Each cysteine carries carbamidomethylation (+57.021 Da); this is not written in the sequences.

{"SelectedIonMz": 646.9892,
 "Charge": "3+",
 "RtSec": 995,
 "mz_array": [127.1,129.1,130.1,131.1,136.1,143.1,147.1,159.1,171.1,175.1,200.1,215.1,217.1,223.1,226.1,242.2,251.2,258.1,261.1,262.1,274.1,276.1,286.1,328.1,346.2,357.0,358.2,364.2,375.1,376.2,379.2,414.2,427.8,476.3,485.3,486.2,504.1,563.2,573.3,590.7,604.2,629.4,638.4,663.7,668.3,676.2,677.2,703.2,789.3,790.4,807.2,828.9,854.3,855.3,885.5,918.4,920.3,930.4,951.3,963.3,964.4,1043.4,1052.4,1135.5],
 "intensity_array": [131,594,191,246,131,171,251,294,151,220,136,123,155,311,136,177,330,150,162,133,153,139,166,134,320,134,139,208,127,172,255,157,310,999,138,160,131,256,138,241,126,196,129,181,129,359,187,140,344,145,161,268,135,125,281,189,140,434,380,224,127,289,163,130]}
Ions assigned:
129.1  y1-18
136.1  immonium Y
147.1  y1
159.1  immonium W
258.1  a2
261.1  y4^2
286.1  b2
379.2  y6^2
414.2  b3
427.8  y7^2
476.3  y8^2
485.3  b4
663.7  y11^2
854.3  y7
920.3  y15^2
951.3  y8
Assignment: VWQAKPYDPPHVDCVK - high
Elemental formula: C89H131N23O24S; Theoretical neutral mass: 1937.9458 Da; Mass error: -0.0 ppm; Cleavages seen: 10 of 15; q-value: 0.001; Protein: Histone-lysine N-methyltransferase E(z) (E(z), P42124); Location: 57-72; Protein's organism: Drosophila melanogaster; Precursor neutral mass: 1937.946 Da; Order not fixed by the main ion series: P6-D8, H11-V12, D13-V15

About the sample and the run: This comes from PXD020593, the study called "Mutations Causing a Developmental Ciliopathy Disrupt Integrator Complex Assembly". Species listed for the study: Drosophila melanogaster and Homo sapiens. Proteins were subjected to digestion with trypsin. The instrument used was Orbitrap Fusion. Low-resolution MS/MS; allow 0.5 m/z on fragment masses.